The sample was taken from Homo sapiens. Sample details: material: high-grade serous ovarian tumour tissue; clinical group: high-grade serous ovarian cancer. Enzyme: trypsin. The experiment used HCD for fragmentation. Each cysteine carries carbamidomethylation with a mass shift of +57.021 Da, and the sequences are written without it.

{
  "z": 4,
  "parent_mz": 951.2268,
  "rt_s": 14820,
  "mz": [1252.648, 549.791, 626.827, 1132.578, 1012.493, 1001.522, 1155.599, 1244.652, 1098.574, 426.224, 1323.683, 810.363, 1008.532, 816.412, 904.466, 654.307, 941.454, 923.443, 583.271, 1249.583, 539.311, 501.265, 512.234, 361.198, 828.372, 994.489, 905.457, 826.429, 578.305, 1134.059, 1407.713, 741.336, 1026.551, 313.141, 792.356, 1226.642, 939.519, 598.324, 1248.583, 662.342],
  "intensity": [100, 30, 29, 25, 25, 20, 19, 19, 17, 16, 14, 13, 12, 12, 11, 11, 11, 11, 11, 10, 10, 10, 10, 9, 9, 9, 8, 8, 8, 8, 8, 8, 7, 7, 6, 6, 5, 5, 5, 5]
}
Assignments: 361.20 = y2 +WR | 904.47 = y7 | 1001.52 = y8 +P | 501.27 = y8^2+ | 1098.57 = y9 +P | 549.79 = y9^2+ | 1155.60 = y10 +G | 578.31 = y10^2+ | 1252.65 = y11 +P | 626.83 = y11^2+ | 1323.68 = y12 +A | 662.34 = y12^2+ | 1132.58 = y22^2+ | 598.32 = b6 | 826.43 = b8 +LD | 939.52 = b9 +L | 1026.55 = b10 +S | 1244.65 = b12 +FA | 1407.71 = b13 +Y | 1008.53 = b10-H2O | 1226.64 = b12-H2O | 512.23 = int(PPTSE) | 583.27 = int(PPTSEA)
Proposed peptide: LGQDALLDLSFAYMPPTSEAASSLAPGPPPFGLEWR 90%
Modified residues: none | Molecular formula: C175H261N41O52S | Monoisotopic mass: 3800.8760 Da | Precursor error: +0.6 ppm | Backbone bonds with an ion: 14 of 35 | Neutral mass: 3800.878 Da